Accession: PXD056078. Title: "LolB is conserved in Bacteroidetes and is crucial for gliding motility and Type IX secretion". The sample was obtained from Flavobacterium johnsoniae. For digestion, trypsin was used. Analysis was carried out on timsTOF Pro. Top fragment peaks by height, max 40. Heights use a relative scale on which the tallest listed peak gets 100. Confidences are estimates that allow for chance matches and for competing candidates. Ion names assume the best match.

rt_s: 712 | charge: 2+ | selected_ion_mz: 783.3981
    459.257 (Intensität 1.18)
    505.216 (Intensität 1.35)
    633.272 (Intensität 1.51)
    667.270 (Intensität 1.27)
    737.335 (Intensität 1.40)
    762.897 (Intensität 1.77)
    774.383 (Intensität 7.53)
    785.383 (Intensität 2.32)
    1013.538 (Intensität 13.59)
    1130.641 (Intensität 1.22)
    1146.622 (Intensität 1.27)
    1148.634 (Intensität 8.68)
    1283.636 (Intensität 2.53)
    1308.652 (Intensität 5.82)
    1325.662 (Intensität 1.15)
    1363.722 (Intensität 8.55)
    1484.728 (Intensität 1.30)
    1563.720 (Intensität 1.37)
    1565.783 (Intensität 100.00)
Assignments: {"b4": 459.257, "precursor-H2O(2+)": 774.383, "y12": 1363.722, "precursor": 1565.783}
Sequence: SDKKQEITETGAMK (confidence 0.60)
Precursor neutral mass: 1564.782 Da